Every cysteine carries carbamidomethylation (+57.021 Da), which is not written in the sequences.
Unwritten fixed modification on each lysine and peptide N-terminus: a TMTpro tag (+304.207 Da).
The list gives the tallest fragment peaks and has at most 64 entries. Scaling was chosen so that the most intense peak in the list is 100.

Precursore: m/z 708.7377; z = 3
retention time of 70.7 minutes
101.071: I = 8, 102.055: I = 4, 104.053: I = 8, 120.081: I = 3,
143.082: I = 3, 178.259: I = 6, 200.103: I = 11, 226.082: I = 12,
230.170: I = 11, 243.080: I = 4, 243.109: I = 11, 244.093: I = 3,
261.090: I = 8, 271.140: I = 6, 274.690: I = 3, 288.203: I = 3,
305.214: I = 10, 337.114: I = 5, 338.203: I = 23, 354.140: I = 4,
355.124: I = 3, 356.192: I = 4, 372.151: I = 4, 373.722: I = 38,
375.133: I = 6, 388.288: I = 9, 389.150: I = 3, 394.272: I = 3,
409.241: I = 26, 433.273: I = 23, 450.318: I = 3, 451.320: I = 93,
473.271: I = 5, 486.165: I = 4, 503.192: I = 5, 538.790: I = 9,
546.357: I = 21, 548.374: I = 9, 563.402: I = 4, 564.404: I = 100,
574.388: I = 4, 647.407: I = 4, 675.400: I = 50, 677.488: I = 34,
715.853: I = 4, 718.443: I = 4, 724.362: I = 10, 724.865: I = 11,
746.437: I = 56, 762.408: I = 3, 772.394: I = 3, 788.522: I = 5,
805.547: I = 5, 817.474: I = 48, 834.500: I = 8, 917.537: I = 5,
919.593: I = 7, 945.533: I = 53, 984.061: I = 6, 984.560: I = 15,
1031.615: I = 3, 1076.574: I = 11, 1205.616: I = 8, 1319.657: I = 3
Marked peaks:
y1 +K: 451.320
y2 +L: 564.404
y3 +L: 677.488
y4 +Q: 805.547
y5 +N: 919.593
b1 +Q: 433.273
b2 +L: 546.357
b3 +E: 675.400
b4 +A: 746.437
b5 +A: 817.474
b6 +Q: 945.533
b7 +M: 1076.574
b8 +E: 1205.616
b9 +N: 1319.657
y4-NH3: 788.522
y6-NH3: 1031.615
a3: 647.407
a4: 718.443
a6: 917.537
AA internal: 143.082
AQ internal: 200.103
EN-H2O internal: 226.082
ME-H2O internal: 243.080
NQ internal: 243.109
EN internal: 244.093
ME internal: 261.090
AAQ internal: 271.140
ENQ-H2O internal: 354.140
NQL internal: 356.192
ENQ internal: 372.151
MEN internal: 375.133
QME internal: 389.150
QMEN internal: 503.192
imm Q: 101.071
imm E: 102.055
imm M: 104.053
tag ion: 305.214
Ranking: {"QLEAAQMENQLLK": "99%"}
Modifications: only the fixed ones | Precursor error: +0.3 ppm | Cleavages seen: 12 of 12 | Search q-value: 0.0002 | From protein: Myocardial zonula adherens protein (Myzap, Q3UIJ9) | Organism: Mus musculus | Order not fixed by the main ion series: none

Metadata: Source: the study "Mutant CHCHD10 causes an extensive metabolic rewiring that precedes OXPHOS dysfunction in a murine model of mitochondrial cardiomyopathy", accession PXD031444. The specimen is from Mus musculus. Recorded for this sample: material: heart. The peptides result from digestion with trypsin. Instrument used: Orbitrap Fusion Lumos. Fragmentation used: HCD.